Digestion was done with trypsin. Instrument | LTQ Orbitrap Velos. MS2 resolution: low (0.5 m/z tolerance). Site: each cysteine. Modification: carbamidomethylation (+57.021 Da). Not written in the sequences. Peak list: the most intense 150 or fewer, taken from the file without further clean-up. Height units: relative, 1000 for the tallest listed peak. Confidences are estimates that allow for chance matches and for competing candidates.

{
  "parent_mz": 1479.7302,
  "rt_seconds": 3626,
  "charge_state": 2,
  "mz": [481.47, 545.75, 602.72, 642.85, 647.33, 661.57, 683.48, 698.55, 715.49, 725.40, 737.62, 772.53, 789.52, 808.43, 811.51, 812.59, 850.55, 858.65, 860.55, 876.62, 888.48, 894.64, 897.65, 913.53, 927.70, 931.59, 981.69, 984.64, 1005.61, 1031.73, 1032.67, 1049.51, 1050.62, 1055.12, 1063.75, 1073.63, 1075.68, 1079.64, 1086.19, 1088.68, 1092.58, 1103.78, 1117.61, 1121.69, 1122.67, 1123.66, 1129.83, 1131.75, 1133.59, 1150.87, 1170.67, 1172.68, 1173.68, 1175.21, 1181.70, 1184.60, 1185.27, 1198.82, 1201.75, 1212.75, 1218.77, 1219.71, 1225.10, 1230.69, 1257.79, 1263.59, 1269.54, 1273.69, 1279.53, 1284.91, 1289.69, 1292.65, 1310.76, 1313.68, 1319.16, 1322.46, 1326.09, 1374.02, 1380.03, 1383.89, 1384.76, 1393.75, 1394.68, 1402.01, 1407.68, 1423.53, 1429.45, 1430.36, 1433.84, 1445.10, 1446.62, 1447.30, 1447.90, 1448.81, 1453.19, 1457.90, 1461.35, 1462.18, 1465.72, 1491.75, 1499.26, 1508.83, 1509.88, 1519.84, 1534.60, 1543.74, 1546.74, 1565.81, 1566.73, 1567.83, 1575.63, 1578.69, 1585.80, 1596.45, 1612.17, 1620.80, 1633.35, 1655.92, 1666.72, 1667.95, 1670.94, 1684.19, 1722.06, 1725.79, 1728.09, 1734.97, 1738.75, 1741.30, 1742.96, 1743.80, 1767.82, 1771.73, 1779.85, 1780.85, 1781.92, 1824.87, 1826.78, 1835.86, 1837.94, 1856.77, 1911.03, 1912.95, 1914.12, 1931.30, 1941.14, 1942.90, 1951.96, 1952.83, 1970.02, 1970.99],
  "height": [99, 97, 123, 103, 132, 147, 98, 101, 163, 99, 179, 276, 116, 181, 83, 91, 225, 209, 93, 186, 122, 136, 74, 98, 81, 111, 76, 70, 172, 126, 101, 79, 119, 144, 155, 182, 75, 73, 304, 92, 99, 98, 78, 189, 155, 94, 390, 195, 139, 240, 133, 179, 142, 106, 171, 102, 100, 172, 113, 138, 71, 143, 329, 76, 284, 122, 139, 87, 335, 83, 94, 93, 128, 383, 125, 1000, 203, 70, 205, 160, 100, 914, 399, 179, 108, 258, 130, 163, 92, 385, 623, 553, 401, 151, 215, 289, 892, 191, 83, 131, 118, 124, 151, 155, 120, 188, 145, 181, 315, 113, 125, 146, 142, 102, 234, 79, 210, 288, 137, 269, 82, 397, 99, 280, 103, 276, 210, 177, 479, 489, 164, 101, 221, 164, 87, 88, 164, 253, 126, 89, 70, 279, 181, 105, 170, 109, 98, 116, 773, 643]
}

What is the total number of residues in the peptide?
It has 27 residues.

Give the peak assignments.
{"1322.46": "y24^2+", "1393.75": "y12", "1970.02": "y18", "1970.99": "y18 13C", "1743.80": "y15 13C", "1742.96": "y15", "1394.68": "y12 13C", "1655.92": "y14", "1257.79": "y23^2+", "1912.95": "y17", "850.55": "y7", "1565.81": "b15", "1914.12": "y17 13C", "715.49": "a7", "1491.75": "y13-17", "1837.94": "y16-18", "1508.83": "y13", "1952.83": "y18-18 13C", "725.40": "b7-18", "1951.96": "y18-18", "1292.65": "y11", "1049.51": "y9", "1075.68": "a11"}

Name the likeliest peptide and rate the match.
[Acetyl]-ASDEGKLFVGGLSFDTNEQALEQVFSK
Confidence: 98%
Also possible: none close

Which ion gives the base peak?
At m/z 1322.46: y24^2+, corresponding to the last 24 residues (EGKLFVGGLSFDTNEQALEQVFSK), charge 2+.